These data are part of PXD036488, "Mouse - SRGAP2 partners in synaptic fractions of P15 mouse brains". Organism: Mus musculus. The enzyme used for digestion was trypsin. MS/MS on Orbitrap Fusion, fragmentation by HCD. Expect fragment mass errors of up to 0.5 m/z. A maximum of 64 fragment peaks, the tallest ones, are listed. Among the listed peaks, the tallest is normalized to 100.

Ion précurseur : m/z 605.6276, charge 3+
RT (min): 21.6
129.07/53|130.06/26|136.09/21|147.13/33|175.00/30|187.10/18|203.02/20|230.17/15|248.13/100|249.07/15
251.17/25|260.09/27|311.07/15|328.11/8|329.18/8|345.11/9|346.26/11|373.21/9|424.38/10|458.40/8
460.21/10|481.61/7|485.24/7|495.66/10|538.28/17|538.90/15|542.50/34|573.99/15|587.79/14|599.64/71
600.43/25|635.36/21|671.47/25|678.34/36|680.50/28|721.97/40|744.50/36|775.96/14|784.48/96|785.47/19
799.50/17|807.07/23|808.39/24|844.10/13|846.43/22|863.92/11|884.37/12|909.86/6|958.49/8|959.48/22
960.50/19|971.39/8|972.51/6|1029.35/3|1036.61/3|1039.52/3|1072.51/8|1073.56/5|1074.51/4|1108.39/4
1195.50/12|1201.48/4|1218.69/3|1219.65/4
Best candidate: SN(+0.98)GLSHSWSERIPDTK
Reliability: 95%
PTMs: deamidation on N2
Formula: C77H119N23O28
Calculated monoisotopic mass: 1813.8595 Da
Error: +0.8 ppm
Bonds covered: 6 of 15
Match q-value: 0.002
From protein: Disintegrin and metalloproteinase domain-containing protein 22 (Adam22, Q9R1V6)
Location: 802-817
Stretches of unproven order: S1-N2, S5-H6, S7-D14
Fragment assignments:
129.07/53 (y(1)-H2O+)|130.06/26 (?)|136.09/21 (?)|147.13/33 (y(1)+)|175.00/30 (a(2)+)|187.10/18 (?)|203.02/20 (b(2)+)|230.17/15 (y(2)-H2O+)|248.13/100 (y(2)+)|249.07/15 (?)
251.17/25 (?)|260.09/27 (b(3)+)|311.07/15 (?)|328.11/8 (?)|329.18/8 (?)|345.11/9 (y(3)-H2O+ or a(4)+)|346.26/11 (?)|373.21/9 (b(4)+)|424.38/10 (?)|458.40/8 (?)
460.21/10 (y(4)+ or b(5)+)|481.61/7 (y(12)+++)|485.24/7 (?)|495.66/10 (?)|538.28/17 (y(14)+++)|538.90/15 (?)|542.50/34 (?)|573.99/15 (?)|587.79/14 (?)|599.64/71 (p-H2O+++)
600.43/25 (?)|635.36/21 (?)|671.47/25 (?)|678.34/36 (y(11)++ or b(12)++)|680.50/28 (?)|721.97/40 (y(12)++)|744.50/36 (?)|775.96/14 (?)|784.48/96 (b(14)++)|785.47/19 (?)
799.50/17 (?)|807.07/23 (y(14)++)|808.39/24 (?)|844.10/13 (?)|846.43/22 (?)|863.92/11 (?)|884.37/12 (?)|909.86/6 (?)|958.49/8 (?)|959.48/22 (?)
960.50/19 (?)|971.39/8 (?)|972.51/6 (?)|1029.35/3 (?)|1036.61/3 (?)|1039.52/3 (?)|1072.51/8 (?)|1073.56/5 (?)|1074.51/4 (?)|1108.39/4 (?)
1195.50/12 (?)|1201.48/4 (y(10)-NH3+)|1218.69/3 (y(10)+)|1219.65/4 (?)